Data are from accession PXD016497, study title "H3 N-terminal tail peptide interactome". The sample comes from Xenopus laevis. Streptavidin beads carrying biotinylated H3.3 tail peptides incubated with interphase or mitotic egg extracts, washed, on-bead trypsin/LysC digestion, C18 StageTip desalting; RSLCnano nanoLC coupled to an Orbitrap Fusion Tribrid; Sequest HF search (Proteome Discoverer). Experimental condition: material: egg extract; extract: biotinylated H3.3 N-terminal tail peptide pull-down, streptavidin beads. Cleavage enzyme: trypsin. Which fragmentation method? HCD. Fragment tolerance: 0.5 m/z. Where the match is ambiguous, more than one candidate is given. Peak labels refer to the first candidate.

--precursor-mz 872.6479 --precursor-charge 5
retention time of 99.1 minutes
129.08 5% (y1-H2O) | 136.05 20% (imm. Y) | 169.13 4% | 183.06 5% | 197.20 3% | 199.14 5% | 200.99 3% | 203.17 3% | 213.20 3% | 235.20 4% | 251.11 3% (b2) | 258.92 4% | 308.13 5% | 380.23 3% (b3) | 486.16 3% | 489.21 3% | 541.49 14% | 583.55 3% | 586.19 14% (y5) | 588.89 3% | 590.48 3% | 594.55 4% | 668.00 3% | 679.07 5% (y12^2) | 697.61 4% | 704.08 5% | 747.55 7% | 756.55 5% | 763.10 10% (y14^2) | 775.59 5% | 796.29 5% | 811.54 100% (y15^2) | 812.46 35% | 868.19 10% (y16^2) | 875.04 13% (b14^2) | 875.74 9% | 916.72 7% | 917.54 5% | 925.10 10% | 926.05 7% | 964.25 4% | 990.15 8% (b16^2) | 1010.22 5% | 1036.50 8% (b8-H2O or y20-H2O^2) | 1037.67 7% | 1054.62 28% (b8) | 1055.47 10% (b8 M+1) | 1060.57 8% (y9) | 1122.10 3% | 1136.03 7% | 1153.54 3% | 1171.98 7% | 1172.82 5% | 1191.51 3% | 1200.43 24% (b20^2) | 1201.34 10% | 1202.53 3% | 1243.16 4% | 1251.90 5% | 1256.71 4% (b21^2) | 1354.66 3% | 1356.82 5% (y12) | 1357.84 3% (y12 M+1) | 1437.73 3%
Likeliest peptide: LHEDFIWLHDSLIETEEYAGLIIPPAPAKPDFDGPREK (confidence 99%)
Mods: none | Elemental formula: C202H300N48O60 | Bonds covered: 13 of 37 | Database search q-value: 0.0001 | From protein: Sorting nexin (snx5.S, A0A1L8G1U3) | Taxon: Xenopus laevis | Precursor neutral mass: 4358.203 Da